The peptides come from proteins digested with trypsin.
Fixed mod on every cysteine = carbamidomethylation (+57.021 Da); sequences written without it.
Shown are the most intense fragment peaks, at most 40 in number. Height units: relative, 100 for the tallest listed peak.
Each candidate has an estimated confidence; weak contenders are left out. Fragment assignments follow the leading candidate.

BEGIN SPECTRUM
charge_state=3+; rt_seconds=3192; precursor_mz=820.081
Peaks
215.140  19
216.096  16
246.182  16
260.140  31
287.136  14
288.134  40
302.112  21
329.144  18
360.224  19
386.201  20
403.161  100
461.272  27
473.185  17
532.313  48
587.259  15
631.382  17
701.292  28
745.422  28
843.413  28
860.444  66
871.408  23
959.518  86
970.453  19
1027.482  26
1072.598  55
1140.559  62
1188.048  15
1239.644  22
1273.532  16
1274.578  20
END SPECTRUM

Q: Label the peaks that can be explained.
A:
y2 +VK	246.182
y3 +N	360.224
y4 +T	461.272
y5 +A	532.313
y6 +V	631.382
y7 +N	745.422
y8 +D	860.444
y9 +V	959.518
y10 +I	1072.598
b2 +TW	288.134
b3 +D	403.161
y8-NH3	843.413
a2	260.140
internal ATN	287.136
internal WD	302.112
internal VDN	329.144
internal NVAT	386.201
internal PTGGC	473.185

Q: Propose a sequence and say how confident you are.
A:
- TWDLPTGGCIDGIIVDNVATNVK 99%

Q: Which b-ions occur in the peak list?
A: b2 and b3.